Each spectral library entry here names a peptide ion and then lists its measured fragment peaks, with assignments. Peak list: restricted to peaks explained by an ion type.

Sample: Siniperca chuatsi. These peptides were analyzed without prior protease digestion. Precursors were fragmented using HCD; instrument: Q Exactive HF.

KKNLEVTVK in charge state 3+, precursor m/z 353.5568
(102.055,17) <imm. E>
(129.102,100) <b2++>
(130.086,41) <y1-NH3>
(147.113,59) <y1>
(173.128,18) <VT-CO internal>
(183.113,12) <VT-H2O internal>
(186.124,4) <b3++>
(200.140,6) <NL-CO internal>
(201.123,14) <VT internal>
(223.653,4) <y4++>
(228.134,5) <NL internal>
(228.171,5) <y2-H2O>
(234.153,5) <b4-NH3++>
(240.171,5) <b2-NH3>
(246.181,27) <y2>
(298.675,10) <b5-NH3++>
(347.229,39) <y3>
(347.881,15) <p-NH3+++>
(428.287,4) <y4-H2O>
(446.298,38) <y4>
(467.300,5) <b4-NH3>
(557.330,10) <y5-H2O>
(575.345,9) <y5>
(596.341,10) <b5-NH3>
(613.366,5) <b5>
Est. probability: 99%

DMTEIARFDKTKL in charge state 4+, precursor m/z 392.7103
(102.055,10) <imm. E>
(104.053,31) <imm. M>
(120.081,25) <imm. F>
(132.102,8) <y1>
(219.080,100) <a2>
(236.660,7) <y4-NH3++>
(247.074,9) <b2>
(260.198,24) <y2>
(341.230,6) <IAR internal>
(361.244,10) <y3>
(441.253,7) <y11+++>
(441.588,10) <y11+++ M+1>
(480.785,35) <y8-H2O++>
(489.790,56) <y8++>
(537.322,10) <y9-H2O++>
(546.332,88) <y9++>
(601.845,10) <y10-H2O++>
(610.853,32) <y10++>
(661.373,6) <y11++>
(661.878,7) <y11++ M+1>
Est. probability: 99%

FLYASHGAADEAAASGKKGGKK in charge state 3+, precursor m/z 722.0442
(102.056,10) <imm. E>
(110.072,11) <imm. H>
(120.081,21) <imm. F>
(129.102,100) <y1-H2O>
(130.086,9) <y1-NH3>
(136.076,13) <imm. Y>
(147.113,16) <y1>
(233.165,42) <a2>
(261.160,24) <b2>
(430.769,7) <y9++>
(581.768,8) <b11++>
(617.282,9) <b12++>
(635.328,23) <y20+++>
(702.468,6) <y7>
(716.377,7) <p-NH3+++>
(789.496,13) <y8>
(791.919,13) <y17++>
(835.432,16) <y18++>
(860.535,11) <y9>
(870.947,16) <y19++>
(931.571,12) <y10>
(952.484,24) <y20++>
(1162.531,6) <b11>
(1246.688,6) <y13>
Est. probability: 99%

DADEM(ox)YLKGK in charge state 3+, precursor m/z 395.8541
(102.055,10) <imm. E>
(129.102,100) <y1-H2O>
(130.086,10) <y1-NH3>
(136.076,25) <imm. Y>
(147.113,9) <y1>
(159.076,60) <a2>
(186.124,6) <y2-H2O>
(187.072,16) <b2>
(187.108,13) <y2-NH3>
(204.135,19) <y2>
(304.693,4) <y5++>
(332.229,13) <y3>
(378.211,6) <y6++>
(392.112,5) <DEM(ox) internal>
(433.727,8) <y7-H2O++>
(445.316,5) <y4>
(468.247,8) <y8-CH4SO++>
(500.243,6) <y8++>
(608.375,9) <y5>
(691.413,6) <y6-CH4SO>
Est. probability: 99%

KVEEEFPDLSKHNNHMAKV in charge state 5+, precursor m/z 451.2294
(102.055,10) <imm. E>
(110.072,5) <imm. H>
(118.087,4) <y1>
(120.081,100) <imm. F>
(185.092,7) <PD-CO internal>
(200.140,5) <AK internal>
(201.123,8) <LS internal>
(213.087,15) <PD internal>
(216.134,4) <SK internal>
(228.171,2) <b2>
(229.118,3) <VE internal>
(241.082,4) <EE-H2O internal>
(246.181,8) <y2>
(259.093,2) <EE internal>
(317.219,4) <y3>
(326.172,2) <PDL internal>
(339.204,4) <b3-H2O>
(357.215,5) <b3>
(388.135,5) <EEE internal>
(448.263,4) <y4>
(465.236,6) <y12+++>
(468.244,3) <b4-H2O>
(475.735,3) <y8++>
(486.254,8) <b4>
(497.589,21) <y13+++>
(583.300,6) <y10++>
(587.301,5) <a5>
(597.289,6) <b5-H2O>
(615.297,22) <b5>
(639.840,6) <y11++>
(688.350,4) <y12-H2O++>
(697.353,8) <y12++>
Est. probability: 99%